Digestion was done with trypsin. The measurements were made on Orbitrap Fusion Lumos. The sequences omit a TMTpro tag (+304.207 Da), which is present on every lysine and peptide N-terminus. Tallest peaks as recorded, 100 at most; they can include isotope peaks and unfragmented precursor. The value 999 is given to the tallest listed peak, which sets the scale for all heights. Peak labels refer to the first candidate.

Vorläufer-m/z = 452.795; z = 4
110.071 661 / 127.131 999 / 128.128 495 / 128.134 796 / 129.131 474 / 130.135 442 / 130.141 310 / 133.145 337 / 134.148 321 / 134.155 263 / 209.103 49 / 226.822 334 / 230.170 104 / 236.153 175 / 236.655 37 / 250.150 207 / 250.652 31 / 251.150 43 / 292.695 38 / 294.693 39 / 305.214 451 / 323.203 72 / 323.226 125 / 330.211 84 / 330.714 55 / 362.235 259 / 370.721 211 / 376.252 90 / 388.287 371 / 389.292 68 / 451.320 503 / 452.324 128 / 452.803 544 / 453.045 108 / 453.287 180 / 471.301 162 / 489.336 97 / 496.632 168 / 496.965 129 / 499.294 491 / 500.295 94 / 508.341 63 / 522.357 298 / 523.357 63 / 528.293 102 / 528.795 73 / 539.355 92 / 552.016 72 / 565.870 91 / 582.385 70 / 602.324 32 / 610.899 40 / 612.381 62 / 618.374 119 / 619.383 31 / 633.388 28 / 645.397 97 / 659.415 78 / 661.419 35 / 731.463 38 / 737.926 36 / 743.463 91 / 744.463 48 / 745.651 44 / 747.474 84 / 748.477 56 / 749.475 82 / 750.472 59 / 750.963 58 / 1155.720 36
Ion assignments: 127.131: reporter, 128.134: reporter, 110.071: H immonium, 128.128: reporter, 129.131: reporter, 305.214: tag ion, 130.135: reporter, 133.145: reporter, 134.148: reporter, 130.141: reporter, 134.155: reporter, 618.374: b3, 645.397: y3, 489.336: b2, 539.355: y4 2+, 376.252: b1, 323.203: y3 2+, 582.385: b5 2+, 330.714: y6 4+, 610.899: b6 2+, 294.693: y2 2+, 731.463: b4, 619.383: b3 13C
Suggested sequence: AIELKGHK
Probability correct: 0.99
Formula: C64[13C]21H145N15[15N]6O20; Calculated monoisotopic mass: 1807.1501 Da; Explained intensity: 51%; Cleavages seen: 6 of 7; Neutral mass: 1807.151 Da; Stretches of unproven order: H7-K8